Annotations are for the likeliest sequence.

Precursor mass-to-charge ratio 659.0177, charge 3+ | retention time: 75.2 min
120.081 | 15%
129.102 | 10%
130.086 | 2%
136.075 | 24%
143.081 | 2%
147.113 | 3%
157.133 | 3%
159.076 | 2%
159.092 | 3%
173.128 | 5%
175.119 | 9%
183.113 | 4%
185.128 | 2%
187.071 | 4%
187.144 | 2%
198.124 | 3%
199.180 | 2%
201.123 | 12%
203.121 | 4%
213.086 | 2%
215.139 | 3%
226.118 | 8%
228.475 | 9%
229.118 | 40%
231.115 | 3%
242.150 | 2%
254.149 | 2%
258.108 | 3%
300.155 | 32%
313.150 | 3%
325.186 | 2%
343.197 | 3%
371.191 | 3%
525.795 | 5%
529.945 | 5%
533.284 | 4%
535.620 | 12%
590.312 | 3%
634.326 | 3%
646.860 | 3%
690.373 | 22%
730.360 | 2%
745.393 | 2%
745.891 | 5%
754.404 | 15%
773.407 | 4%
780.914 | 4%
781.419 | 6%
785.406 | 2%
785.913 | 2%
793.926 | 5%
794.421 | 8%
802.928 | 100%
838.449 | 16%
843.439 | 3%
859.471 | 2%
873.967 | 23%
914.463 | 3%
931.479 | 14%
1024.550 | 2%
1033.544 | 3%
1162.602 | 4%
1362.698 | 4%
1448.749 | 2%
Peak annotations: 175.119 y1, 533.284 y5, 634.326 y6, 525.795 y9++, 590.312 y10++, 646.860 y11++, 690.373 y12++, 754.404 y13++, 802.928 y14++, 838.449 y15++, 873.967 y16++, 931.479 y17++, 229.118 b2, 300.155 b3, 371.191 b4, 773.407 y7-NH3, 1162.602 y10-NH3, 745.393 y13-H2O++, 745.891 y13-NH3++, 793.926 y14-H2O++, 794.421 y14-NH3++, 201.123 a2, 343.197 a4, 143.081 internal AA, 159.076 internal DA-CO, 187.071 internal DA, 198.124 internal PQ-CO, 226.118 internal PQ, 258.108 internal DAA, 313.150 internal PQS, 120.081 imm. F
Rank 1: LDAAPQSLEFLRTPFGGR, 99%
Elemental formula: C89H139N25O26; Precursor mass error: -0.5 ppm; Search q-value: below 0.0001; Protein match: Isoform 2 of FLYWCH-type zinc finger-containing protein 1 (FLYWCH1, Q4VC44-2); Protein positions: 106-123; Measured neutral mass: 1974.031 Da

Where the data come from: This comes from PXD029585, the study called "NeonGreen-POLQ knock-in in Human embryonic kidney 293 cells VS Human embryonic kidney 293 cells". Source species: Homo sapiens. Recorded for this sample: strain: HEK-293T; material: nuclear extract; extract: mNeonGreen-Trap immunoprecipitation. Protease: trypsin. Spectra were acquired by HCD fragmentation; the instrument was Orbitrap Exploris 480.